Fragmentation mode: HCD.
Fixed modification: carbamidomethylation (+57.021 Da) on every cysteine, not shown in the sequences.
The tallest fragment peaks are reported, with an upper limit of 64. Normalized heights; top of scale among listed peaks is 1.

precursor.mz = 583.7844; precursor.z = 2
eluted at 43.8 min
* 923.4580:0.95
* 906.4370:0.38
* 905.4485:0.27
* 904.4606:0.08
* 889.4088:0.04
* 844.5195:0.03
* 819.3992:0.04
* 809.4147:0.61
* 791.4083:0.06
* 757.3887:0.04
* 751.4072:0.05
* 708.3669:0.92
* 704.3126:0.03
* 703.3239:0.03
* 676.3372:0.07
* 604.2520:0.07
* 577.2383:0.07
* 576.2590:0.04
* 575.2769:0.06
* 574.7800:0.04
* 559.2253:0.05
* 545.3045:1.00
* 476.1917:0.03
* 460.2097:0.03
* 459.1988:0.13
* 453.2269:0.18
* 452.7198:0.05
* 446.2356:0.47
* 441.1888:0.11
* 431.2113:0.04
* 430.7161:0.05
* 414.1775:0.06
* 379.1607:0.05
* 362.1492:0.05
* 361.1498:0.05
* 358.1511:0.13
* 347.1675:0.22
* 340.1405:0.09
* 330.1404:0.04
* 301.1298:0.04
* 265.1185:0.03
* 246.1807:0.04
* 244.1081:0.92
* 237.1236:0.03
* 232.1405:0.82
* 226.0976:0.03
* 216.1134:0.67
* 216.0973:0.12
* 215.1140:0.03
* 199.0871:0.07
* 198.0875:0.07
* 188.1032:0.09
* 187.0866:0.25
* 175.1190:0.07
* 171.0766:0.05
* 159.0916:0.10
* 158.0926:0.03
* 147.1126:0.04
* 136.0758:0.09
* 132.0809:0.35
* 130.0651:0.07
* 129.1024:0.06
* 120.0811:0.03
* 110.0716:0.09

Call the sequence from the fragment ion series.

Precursor m/z 583.7844 at 2+ works out to 1165.554 Da neutral mass.

Starting from water plus a proton (19.018), the y series reads from the C-terminus:
y1 175.1190: +156.1012 = R
y2 232.1405: +57.0215 = G
y3 347.1675: +115.0270 = D
y4 446.2356: +99.0681 = V
y5 545.3045: +99.0689 = V
y6 708.3669: +163.0624 = Y
y7 809.4147: +101.0478 = T
y8 923.4580: +114.0433 = N
End of the y ladder to MH+: 243.10 = a gap that fits D + K, or D + Q, or E + N, or G + W (order open)

b ladder as read from the N-terminus, with a proton (1.007) as the base:
b2 244.1081: +243.1008 = a gap that fits D + Q, or E + N, or G + W (order open)
b3 358.1511: +114.0430 = N
b4 459.1988: +101.0477 = T

What the steps support is [243.1008 Da]NTYVVDGR; they leave the rest open.

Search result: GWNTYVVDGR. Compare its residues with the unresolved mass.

243.1008: GW, 243.101 by calculation
Peptide mass: 1165.552 Da (calculated).

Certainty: confident, 99%
Ion assignments:
Imm-Y: 136.0758
y1-NH3: 158.0926
Imm-W: 159.0916
y1: 175.1190
internal-NT-CO: 188.1032
internal-NT-H2O: 198.0875
y2-NH3: 215.1140
internal-NT: 216.0973
a2: 216.1134
b2-H2O: 226.0976
y2: 232.1405
internal-TY-CO: 237.1236
b2: 244.1081
internal-TY: 265.1185
internal-WN: 301.1298
y3-NH3: 330.1404
b3-H2O: 340.1405
y3: 347.1675
b3: 358.1511
internal-NTY-H2O: 361.1498
internal-NTY: 379.1607
b4-H2O: 441.1888
y4: 446.2356
y8-H2O++: 453.2269
b4: 459.1988
y5: 545.3045
p-H2O++: 574.7800
p-H2O++ isotope: 575.2769
b5-H2O: 604.2520
b6-H2O: 703.3239
y6: 708.3669
y7-H2O: 791.4083
y7: 809.4147
y8-H2O: 905.4485
y8-NH3: 906.4370
y8: 923.4580